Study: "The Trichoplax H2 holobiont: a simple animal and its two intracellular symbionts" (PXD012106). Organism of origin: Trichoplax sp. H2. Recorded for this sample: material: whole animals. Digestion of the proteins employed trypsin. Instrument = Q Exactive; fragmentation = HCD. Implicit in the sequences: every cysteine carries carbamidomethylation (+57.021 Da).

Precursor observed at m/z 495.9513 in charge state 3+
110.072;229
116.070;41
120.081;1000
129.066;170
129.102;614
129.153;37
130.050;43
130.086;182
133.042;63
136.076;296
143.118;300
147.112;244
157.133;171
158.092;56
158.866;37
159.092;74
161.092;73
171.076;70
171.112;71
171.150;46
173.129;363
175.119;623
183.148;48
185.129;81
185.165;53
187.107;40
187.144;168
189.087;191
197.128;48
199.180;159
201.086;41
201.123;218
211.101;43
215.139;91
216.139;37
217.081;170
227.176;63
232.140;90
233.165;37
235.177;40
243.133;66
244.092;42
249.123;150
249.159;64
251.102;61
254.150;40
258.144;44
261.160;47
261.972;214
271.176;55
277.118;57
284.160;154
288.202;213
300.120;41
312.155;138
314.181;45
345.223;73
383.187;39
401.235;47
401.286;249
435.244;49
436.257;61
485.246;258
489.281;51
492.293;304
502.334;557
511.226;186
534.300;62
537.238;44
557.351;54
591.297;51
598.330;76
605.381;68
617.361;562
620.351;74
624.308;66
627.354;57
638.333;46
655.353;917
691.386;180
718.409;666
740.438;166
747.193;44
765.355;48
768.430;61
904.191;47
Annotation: 175.119 (y1), 288.202 (y2), 401.286 (y3), 502.334 (y4), 617.361 (y5), 718.409 (y6), 485.246 (b4), 598.330 (b5), 655.353 (b6), 768.430 (b7), 435.244 (b8 2+), 158.092 (y1-NH3), 271.176 (y2-NH3), 492.293 (y9-H2O 2+), 627.354 (a6), 740.438 (a7)
Candidate: QRAELGITDTLIR
ID confidence: 99%
Modified residues: none; Elemental formula: C63H112N20O21; Matched intensity: 37%; From protein: cystathionine gamma-lyase (TRIADDRAFT_36312, B3S3W7); Position in protein: 352-364; Observed mass: 1484.832 Da; Order not shown by the fragments: Q1-E4